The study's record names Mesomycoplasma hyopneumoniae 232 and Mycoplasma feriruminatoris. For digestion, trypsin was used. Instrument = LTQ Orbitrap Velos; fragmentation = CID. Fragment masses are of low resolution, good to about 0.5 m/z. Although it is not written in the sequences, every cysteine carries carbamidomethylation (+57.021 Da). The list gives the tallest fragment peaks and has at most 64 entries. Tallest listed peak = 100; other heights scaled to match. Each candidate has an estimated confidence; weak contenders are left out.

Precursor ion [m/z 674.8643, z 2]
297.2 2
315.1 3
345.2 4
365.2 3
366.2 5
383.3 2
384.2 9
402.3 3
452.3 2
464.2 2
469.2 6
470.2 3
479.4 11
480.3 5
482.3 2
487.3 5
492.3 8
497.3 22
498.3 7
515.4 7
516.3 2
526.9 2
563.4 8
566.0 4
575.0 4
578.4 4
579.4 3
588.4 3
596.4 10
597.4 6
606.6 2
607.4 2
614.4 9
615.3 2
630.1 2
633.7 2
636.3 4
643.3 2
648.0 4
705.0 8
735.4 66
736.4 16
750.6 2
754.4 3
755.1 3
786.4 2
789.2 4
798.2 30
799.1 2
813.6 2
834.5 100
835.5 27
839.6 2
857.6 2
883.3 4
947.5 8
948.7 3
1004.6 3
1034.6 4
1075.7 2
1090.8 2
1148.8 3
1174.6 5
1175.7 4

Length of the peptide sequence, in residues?
Number of residues: 13.

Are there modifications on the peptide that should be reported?
No, none to report.

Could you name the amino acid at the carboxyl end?
R = arginine.

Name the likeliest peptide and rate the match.
- SLNSIVGDAFAVR (0.99)

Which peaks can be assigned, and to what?
345.2 = y3 +AVR, 492.3 = y4 +F, 563.4 = y5 +A, 735.4 = y7 +GD, 834.5 = y8 +V, 947.5 = y9 +I, 1034.6 = y10 +S, 575.0 = y11++ +N, 315.1 = b3 +SLN, 402.3 = b4 +S, 515.4 = b5 +I, 614.4 = b6 +V, 786.4 = b8 +GD, 857.6 = b9 +A, 1004.6 = b10 +F, 1174.6 = b12 +AV, 297.2 = b3-H2O, 384.2 = b4-H2O, 497.3 = b5-H2O, 596.4 = b6-H2O, 839.6 = b9-H2O, 487.3 = a5, 516.3 = b5 isotope, 615.3 = b6 isotope, 736.4 = y7 isotope, 835.5 = y8 isotope, 948.7 = y9 isotope, 1175.7 = b12 isotope

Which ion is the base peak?
You are looking at y8 at m/z 834.5, which corresponds to the last 8 residues (VGDAFAVR), charge 1+.

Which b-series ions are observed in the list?
b3, b4, b5, b6, b8, b9, b10 and b12.

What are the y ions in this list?
y3, y4, y5, y7, y8, y9, y10 and y11.